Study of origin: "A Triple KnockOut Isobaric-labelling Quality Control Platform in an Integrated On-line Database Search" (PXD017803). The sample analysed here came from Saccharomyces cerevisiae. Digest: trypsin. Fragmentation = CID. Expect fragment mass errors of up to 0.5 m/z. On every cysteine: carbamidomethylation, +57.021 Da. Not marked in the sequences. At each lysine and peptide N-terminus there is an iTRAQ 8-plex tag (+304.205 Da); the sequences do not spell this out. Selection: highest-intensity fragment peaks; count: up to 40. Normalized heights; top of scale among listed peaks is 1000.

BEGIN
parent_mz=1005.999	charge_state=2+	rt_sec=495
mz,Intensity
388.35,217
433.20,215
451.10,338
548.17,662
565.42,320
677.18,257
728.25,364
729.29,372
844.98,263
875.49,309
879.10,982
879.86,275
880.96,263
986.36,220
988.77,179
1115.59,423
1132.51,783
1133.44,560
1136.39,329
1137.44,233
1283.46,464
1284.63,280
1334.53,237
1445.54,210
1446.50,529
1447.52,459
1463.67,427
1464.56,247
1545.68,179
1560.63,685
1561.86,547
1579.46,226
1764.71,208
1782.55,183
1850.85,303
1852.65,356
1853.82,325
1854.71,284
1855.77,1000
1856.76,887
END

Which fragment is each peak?
451.10 is y1 +K, 565.42 is y2 +N, 728.25 is y3 +Y, 875.49 is y4 +F, 1132.51 is y6 +EQ, 1334.53 is y8 +SD, 1463.67 is y9 +E, 433.20 is b1 +Q, 548.17 is b2 +D, 677.18 is b3 +E, 879.10 is b5 +SD, 1136.39 is b7 +EQ, 1283.46 is b8 +F, 1446.50 is b9 +Y, 1560.63 is b10 +N, 986.36 is y5-NH3, 1445.54 is y9-H2O, 1133.44 is y6 M+1, 1137.44 is b7 M+1, 1284.63 is b8 M+1, 1447.52 is b9 M+1, 1464.56 is y9 M+1

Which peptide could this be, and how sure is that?
#1 QDESDEQFYNK (prob. 99%)

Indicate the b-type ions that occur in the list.
b1, b2, b3, b5, b7, b8, b9 and b10.

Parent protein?
Protein SCD6 (SCD6, P45978), residues 235 to 245.